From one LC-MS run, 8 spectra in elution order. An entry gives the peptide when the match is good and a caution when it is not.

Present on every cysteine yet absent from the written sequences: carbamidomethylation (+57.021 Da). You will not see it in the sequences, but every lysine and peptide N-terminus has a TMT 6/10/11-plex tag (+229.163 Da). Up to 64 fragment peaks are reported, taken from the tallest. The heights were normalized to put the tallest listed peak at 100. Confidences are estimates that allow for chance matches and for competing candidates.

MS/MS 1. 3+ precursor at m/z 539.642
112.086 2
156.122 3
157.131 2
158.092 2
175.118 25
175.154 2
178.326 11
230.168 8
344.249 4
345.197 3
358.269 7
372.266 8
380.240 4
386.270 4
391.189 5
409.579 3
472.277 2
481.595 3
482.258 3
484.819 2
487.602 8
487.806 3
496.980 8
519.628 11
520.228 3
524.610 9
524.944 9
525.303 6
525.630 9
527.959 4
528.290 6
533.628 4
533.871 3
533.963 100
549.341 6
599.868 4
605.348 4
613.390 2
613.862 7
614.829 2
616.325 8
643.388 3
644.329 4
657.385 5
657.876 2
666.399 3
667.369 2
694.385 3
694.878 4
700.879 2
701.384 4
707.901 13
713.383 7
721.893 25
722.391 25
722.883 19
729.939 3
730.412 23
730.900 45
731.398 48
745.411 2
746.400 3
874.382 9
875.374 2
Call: RKPQEESER
Probability: 0.99
Peak assignments:
Imm-R-NH3	112.09
y1-NH3	158.09
y1	175.12
tag ion	230.17
a1	358.27
b2²⁺	372.27
b1	386.27
y3	391.19
b4²⁺	484.82
y4	520.23
parent-H2O³⁺	533.63
parent-NH3³⁺	533.96
b5²⁺	549.34
b6-NH3²⁺	605.35
b6²⁺	613.86
y8²⁺	616.33
b7²⁺	657.39
b8-NH3²⁺	713.38
b8²⁺	721.89
b8²⁺+i	722.39
y7	874.38

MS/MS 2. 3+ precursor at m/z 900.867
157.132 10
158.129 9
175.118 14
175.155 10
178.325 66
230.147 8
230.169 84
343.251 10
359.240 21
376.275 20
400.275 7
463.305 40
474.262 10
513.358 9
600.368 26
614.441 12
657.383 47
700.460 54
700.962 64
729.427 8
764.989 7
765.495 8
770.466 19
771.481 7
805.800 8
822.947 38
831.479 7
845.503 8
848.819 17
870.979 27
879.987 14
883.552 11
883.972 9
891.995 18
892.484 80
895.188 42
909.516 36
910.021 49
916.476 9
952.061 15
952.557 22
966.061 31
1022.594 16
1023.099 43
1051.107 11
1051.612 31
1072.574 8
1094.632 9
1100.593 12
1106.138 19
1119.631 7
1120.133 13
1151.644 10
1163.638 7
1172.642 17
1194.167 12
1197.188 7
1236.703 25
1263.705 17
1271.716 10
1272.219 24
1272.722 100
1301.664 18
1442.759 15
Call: GILKKGDECELLGHSK
Probability: 0.99
Peak assignments:
tag ion	230.17
y1	376.28
b2	400.28
y2	463.31
b3	513.36
y3	600.37
b5²⁺	614.44
y4	657.38
b7²⁺	700.46
b7²⁺+i	700.96
b8²⁺	764.99
b8²⁺+i	765.50
y5	770.47
y6	883.55
parent-NH3³⁺	895.19
b10²⁺	909.52
b10²⁺+i	910.02
b11²⁺	966.06
b12²⁺	1022.59
b13²⁺	1051.11
y13²⁺	1094.63
b14²⁺	1119.63
b14²⁺+i	1120.13
y8	1172.64
y9	1301.66

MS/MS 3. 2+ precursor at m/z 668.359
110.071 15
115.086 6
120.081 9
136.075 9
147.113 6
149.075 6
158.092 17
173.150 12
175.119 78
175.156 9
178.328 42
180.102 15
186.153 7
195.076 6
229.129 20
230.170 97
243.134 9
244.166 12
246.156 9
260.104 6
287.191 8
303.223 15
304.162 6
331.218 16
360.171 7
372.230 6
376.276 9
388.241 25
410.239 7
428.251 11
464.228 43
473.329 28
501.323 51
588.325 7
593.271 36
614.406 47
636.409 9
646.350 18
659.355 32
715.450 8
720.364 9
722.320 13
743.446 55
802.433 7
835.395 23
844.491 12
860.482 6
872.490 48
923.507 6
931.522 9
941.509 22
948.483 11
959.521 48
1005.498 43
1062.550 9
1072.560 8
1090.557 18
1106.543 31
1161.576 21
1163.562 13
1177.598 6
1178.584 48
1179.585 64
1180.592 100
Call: TGILEESMAR
Probability: 0.99
Peak assignments:
y1-NH3	158.09
y1	175.12
y2-NH3	229.13
tag ion	230.17
internal-LE	243.13
y2	246.16
a1	303.22
b1	331.22
y3-NH3	360.17
b2	388.24
y4	464.23
a3	473.33
b3	501.32
y5	593.27
b4	614.41
parent-H2O²⁺	659.36
a5	715.45
y6	722.32
b5	743.45
y7	835.40
a6	844.49
b6	872.49
a7	931.52
b7-H2O	941.51
y8	948.48
b7	959.52
y9	1005.50
b8-H2O	1072.56
b8	1090.56

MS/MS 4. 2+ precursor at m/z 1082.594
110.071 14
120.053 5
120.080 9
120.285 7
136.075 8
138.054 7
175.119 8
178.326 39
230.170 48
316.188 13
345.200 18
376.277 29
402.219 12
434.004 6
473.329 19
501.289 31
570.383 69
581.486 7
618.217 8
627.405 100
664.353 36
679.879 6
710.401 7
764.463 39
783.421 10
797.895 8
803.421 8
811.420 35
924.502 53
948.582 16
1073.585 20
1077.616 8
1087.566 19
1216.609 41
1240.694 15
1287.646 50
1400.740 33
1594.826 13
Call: DGVYFLYEALHGPPK
Probability: 0.99
Peak assignments:
Imm-H	110.07
Imm-F	120.08
Imm-Y	136.08
tag ion	230.17
b1	345.20
y1	376.28
b2	402.22
y2	473.33
b3	501.29
y3	570.38
y4	627.41
b4	664.35
y5	764.46
a5	783.42
b5	811.42
b6	924.50
y7	948.58
parent-H2O²⁺	1073.59
y8	1077.62
b7	1087.57
b8	1216.61
y9	1240.69
b9	1287.65
b10	1400.74
b12	1594.83

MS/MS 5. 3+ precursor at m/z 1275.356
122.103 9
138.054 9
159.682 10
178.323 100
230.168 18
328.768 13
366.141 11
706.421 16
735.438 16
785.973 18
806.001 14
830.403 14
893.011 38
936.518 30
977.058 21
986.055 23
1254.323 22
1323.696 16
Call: AALSAGKVSPETVDSVIM[Oxidation]GNVLQSSSDAIYLAR
Probability: 0.60
Peak assignments:
tag ion	230.17
y6	706.42
b11²⁺	735.44
b12²⁺	785.97
b14²⁺	893.01
b15²⁺	936.52
b16-H2O²⁺	977.06
b16²⁺	986.06
y12	1323.70

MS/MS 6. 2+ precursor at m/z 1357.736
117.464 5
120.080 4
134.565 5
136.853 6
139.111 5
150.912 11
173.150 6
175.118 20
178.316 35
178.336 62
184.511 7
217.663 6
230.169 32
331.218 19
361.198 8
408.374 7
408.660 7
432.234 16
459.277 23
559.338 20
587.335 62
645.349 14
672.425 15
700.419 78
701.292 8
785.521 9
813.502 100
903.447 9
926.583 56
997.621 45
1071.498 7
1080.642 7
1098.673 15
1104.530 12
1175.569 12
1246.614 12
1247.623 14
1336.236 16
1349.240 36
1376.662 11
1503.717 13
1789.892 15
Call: TQQLLLATLQEAATTQENVAWR
Probability: 0.99
Peak assignments:
y1	175.12
tag ion	230.17
b1	331.22
y2	361.20
y3	432.23
b2	459.28
a3	559.34
b3	587.34
y5	645.35
a4	672.43
b4	700.42
b5	813.50
b6	926.58
b7	997.62
b8	1098.67
y9	1104.53
y10	1175.57
y11	1246.61
y11+i	1247.62
y13	1503.72

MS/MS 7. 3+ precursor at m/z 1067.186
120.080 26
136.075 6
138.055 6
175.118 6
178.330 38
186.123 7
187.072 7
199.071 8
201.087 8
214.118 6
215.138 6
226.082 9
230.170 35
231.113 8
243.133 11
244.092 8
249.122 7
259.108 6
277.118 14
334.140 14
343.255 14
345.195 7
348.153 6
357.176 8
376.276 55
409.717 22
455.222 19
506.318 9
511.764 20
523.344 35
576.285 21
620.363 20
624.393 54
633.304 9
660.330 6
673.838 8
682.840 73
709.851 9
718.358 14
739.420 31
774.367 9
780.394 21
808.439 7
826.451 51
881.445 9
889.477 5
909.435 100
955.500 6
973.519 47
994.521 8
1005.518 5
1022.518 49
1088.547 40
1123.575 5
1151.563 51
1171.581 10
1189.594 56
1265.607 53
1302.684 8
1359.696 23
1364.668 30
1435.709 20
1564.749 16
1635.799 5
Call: IYNCELENVAEFEGLTDFSDTFK
Probability: 0.99
Peak assignments:
Imm-F	120.08
Imm-Y	136.08
internal-NV-CO	186.12
internal-EG	187.07
internal-AE	201.09
internal-NV	214.12
internal-LT	215.14
internal-EN-H2O	226.08
tag ion	230.17
internal-TF-H2O	231.11
internal-EL	243.13
internal-EN	244.09
internal-TF	249.12
internal-EF-H2O	259.11
internal-EF	277.12
internal-FEG	334.14
b1	343.26
internal-AEF	348.15
internal-LEN	357.18
y1	376.28
b2	506.32
y2	523.34
b3	620.36
y3	624.39
y4	739.42
b4	780.39
y5-H2O	808.44
y5	826.45
a5	881.45
b5	909.44
y6	973.52
a6	994.52
b6	1022.52
y7	1088.55
b7	1151.56
y8-H2O	1171.58
y8	1189.59
b8	1265.61
y9	1302.68
y10	1359.70
b9	1364.67
b10	1435.71
b11	1564.75
y12	1635.80

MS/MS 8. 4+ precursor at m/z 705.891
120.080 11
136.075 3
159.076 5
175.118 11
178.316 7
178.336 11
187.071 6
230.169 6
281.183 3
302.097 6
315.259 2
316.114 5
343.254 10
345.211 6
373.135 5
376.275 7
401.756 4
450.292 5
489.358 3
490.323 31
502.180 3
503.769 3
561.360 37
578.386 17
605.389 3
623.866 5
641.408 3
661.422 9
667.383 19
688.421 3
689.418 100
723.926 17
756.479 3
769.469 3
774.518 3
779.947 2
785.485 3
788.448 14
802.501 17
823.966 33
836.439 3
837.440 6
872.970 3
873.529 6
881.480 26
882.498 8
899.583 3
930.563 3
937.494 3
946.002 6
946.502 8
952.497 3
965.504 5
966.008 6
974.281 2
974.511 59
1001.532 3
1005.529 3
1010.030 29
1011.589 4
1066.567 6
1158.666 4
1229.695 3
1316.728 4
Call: LFAQLAGEDAEISAFELQTILRR
Probability: 0.99
Peak assignments:
Imm-F	120.08
internal-SA	159.08
y1	175.12
internal-GE	187.07
tag ion	230.17
internal-GED	302.10
a1	315.26
internal-EDA	316.11
b1	343.25
internal-AGED	373.14
y7²⁺	450.29
b2	490.32
b3	561.36
y10²⁺	623.87
y5-NH3	641.41
a4	661.42
y11²⁺	667.38
b4	689.42
y12²⁺	723.93
y6-NH3	769.47
y13²⁺	788.45
b5	802.50
y14²⁺	823.97
y15-NH3²⁺	872.97
y15²⁺	881.48
y7	899.58
b7	930.56
y16-NH3²⁺	937.49
y16²⁺	946.00
y16²⁺+i	946.50
y17-H2O²⁺	965.50
y17-H2O²⁺+i	966.01
y17²⁺	974.51
y18²⁺	1010.03
y8-NH3	1011.59
y19²⁺	1066.57
y9-NH3	1158.67
y10-NH3	1229.70
y11-NH3	1316.73

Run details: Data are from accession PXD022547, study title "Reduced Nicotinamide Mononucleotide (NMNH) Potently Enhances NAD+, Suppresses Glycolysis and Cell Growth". The sample was sourced from Homo sapiens. Experimental condition: material: cultured cells. Peptides were produced with trypsin as the protease. The instrument was Orbitrap Fusion Lumos, and the fragmentation method was HCD.